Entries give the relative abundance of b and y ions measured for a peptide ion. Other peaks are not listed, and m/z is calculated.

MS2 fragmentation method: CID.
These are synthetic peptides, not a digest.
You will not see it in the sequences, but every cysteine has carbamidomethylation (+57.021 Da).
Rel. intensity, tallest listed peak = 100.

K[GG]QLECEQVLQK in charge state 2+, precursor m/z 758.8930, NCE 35
275.171: 9 (y2)
371.204: 21 (b2)
372.716: 1 (y6^2)
388.255: 25 (y3)
451.705: 2 (b6^2)
452.731: 1 (y7^2)
484.288: 30 (b3)
487.324: 16 (y4)
515.735: 4 (b7^2)
517.253: 2 (y8^2)
565.269: 8 (b8^2)
573.795: 1 (y9^2)
613.330: 30 (b4)
615.382: 16 (y5)
621.811: 8 (b9^2)
637.824: 2 (y10^2)
685.840: 9 (b10^2)
744.425: 13 (y6)
773.361: 6 (b5)
902.404: 13 (b6)
904.456: 46 (y7)
1030.462: 13 (b7)
1033.498: 52 (y8)
1129.531: 38 (b8)
1146.582: 100 (y9)
1242.615: 29 (b9)
1274.641: 5 (y10)
1370.673: 14 (b10)

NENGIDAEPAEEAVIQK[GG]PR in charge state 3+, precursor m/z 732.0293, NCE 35
244.093: 15 (b2)
272.172: 26 (y2)
321.688: 2 (y4^2)
358.136: 6 (b3)
378.230: 7 (y5^2)
415.157: 11 (b4)
427.764: 12 (y6^2)
463.283: 3 (y7^2)
514.310: 51 (y3)
528.241: 23 (b5)
592.325: 3 (y9^2)
642.368: 55 (y4)
643.268: 24 (b6)
676.370: 39 (y11^2)
714.305: 17 (b7)
740.891: 16 (y12^2)
755.452: 51 (y5)
833.923: 100 (y14^2)
843.348: 17 (b8)
854.521: 19 (y6)
890.465: 18 (y15^2)
918.976: 32 (y16^2)
925.558: 8 (y7)
940.401: 1 (b9)
961.958: 5 (b17^2)
975.998: 68 (y17^2)
1011.438: 2 (b10)
1040.519: 1 (y18^2)
1054.600: 5 (y8)
1140.480: 6 (b11)
1183.643: 1 (y9)
1269.523: 2 (b12)
1340.560: 7 (b13)
1351.733: 7 (y11)
1439.629: 5 (b14)
1552.713: 1 (b15)

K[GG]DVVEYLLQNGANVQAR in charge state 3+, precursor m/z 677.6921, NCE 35
229.124: 2 (b3^2)
246.156: 26 (y2)
294.167: 3 (y5^2)
329.685: 2 (y6^2)
343.179: 1 (b5^2)
358.172: 7 (b2)
374.215: 63 (y3)
415.217: 9 (y8^2)
424.711: 4 (b6^2)
457.241: 12 (b3)
473.283: 45 (y4)
479.247: 36 (y9^2)
481.253: 27 (b7^2)
537.795: 45 (b8^2)
556.309: 37 (b4)
587.326: 73 (y5)
592.331: 16 (y11^2)
601.824: 32 (b9^2)
658.363: 34 (y6)
658.846: 66 (b10^2)
685.352: 17 (b5)
687.357: 6 (b11^2)
715.385: 100 (y7)
722.875: 8 (b12^2)
738.384: 9 (y13^2)
779.897: 9 (b13^2)
787.918: 7 (y14^2)
829.427: 47 (y8)
837.452: 6 (y15^2)
848.415: 37 (b6)
893.460: 35 (b15^2)
894.966: 41 (y16^2)
928.979: 2 (b16^2)
957.486: 14 (y9)
961.499: 68 (b7)
1070.570: 2 (y10)
1074.583: 34 (b8)
1202.642: 7 (b9)

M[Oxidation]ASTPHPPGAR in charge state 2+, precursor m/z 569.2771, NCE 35
219.080: 9 (b2)
317.675: 4 (y6^2)
366.201: 5 (y7^2)
400.230: 8 (y4)
407.159: 4 (b4)
416.725: 3 (y8^2)
460.241: 6 (y9^2)
495.759: 4 (y10^2)
497.283: 100 (y5)
504.212: 2 (b5)
634.342: 4 (y6)
641.271: 47 (b6)
731.395: 52 (y7)
738.324: 3 (b7)
832.442: 8 (y8)
835.377: 2 (b8)
919.474: 9 (y9)
963.435: 2 (b10)
990.512: 3 (y10)

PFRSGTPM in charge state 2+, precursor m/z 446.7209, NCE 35
150.058: 2 (y1)
245.128: 2 (b2)
247.111: 99 (y2)
323.669: 3 (b6^2)
348.159: 3 (y3)
372.195: 34 (b7^2)
401.230: 6 (b3)
488.262: 2 (b4)
545.283: 5 (b5)
646.331: 100 (b6)
648.313: 11 (y6)
795.382: 7 (y7)

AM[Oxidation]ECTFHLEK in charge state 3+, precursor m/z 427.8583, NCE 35
147.113: 5 (y1)
219.080: 14 (b2)
263.653: 3 (y4^2)
337.187: 3 (y5^2)
348.122: 3 (b3)
387.711: 5 (y6^2)
389.239: 8 (y3)
447.168: 3 (b7^2)
467.726: 15 (y7^2)
503.710: 2 (b8^2)
508.153: 2 (b4)
526.298: 8 (y4)
532.247: 100 (y8^2)
568.231: 7 (b9^2)
605.765: 41 (y9^2)
609.201: 3 (b5)
673.367: 2 (y5)
774.414: 3 (y6)

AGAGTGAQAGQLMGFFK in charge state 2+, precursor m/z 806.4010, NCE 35
294.181: 11 (y2)
358.172: 6 (b5)
441.250: 9 (y3)
486.231: 3 (b7)
498.271: 51 (y4)
614.289: 11 (b8)
629.312: 34 (y5)
678.342: 9 (y13^2)
685.326: 17 (b9)
706.853: 26 (y14^2)
742.396: 49 (y6)
770.882: 6 (y16^2)
870.406: 17 (b11)
927.476: 100 (y8)
983.490: 17 (b12)
998.513: 80 (y9)
1114.531: 23 (b13)
1126.571: 54 (y10)
1171.552: 6 (b14)
1197.609: 23 (y11)
1254.630: 54 (y12)
1318.621: 17 (b15)
1355.678: 6 (y13)
1465.689: 11 (b16)

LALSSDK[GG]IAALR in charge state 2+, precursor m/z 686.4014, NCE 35
288.203: 18 (y2)
298.213: 8 (b3)
359.240: 45 (y3)
385.245: 9 (b4)
393.253: 3 (y6^2)
430.277: 62 (y4)
450.767: 4 (y7^2)
471.766: 2 (b8^2)
472.277: 3 (b5)
494.283: 12 (y8^2)
537.799: 52 (y9^2)
543.361: 36 (y5)
587.304: 8 (b6)
594.341: 100 (y10^2)
599.346: 1 (b11^2)
629.859: 78 (y11^2)
785.499: 28 (y6)
829.441: 19 (b7)
900.526: 35 (y7)
942.525: 24 (b8)
987.558: 47 (y8)
1013.563: 33 (b9)
1074.590: 57 (y9)
1084.600: 16 (b10)
1187.674: 10 (y10)
1197.684: 23 (b11)